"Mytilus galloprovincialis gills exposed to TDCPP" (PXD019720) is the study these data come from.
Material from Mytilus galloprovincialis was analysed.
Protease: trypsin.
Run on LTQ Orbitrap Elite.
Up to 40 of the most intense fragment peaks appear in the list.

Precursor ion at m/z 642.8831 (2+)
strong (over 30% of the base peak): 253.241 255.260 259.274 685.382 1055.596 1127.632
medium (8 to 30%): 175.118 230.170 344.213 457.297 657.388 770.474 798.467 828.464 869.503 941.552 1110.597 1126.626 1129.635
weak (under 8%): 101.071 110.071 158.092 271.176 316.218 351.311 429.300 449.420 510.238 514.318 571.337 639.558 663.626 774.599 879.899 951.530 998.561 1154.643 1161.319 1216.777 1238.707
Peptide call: (tmt)-NIGGNIAQIR
Confidence: 99%
Modifications: a TMT 6/10/11-plex tag on the N-terminus; Chemical formula: C52[13C]4H98N17[15N]O16; Error: +0.3 ppm; Matched intensity: 37%; Protein match: Hemicentin (MGAL_10B039176, A0A8B6HCL2); Protein positions: 1274-1283; Organism: Mytilus galloprovincialis; Measured neutral mass: 1283.752 Da
Peak annotations: b5 (685.382), whole tag (230.170), b1 (344.213), y8 (828.464), b7 (869.503), y1 (175.118), y9 (941.552), b6 (798.467), a6 (770.474), a5 (657.388), b2 (457.297), a1 (316.218), b4 (571.337), y1-NH3 (158.092), b3 (514.318), y2-NH3 (271.176), a2 (429.300), immonium Q (101.071)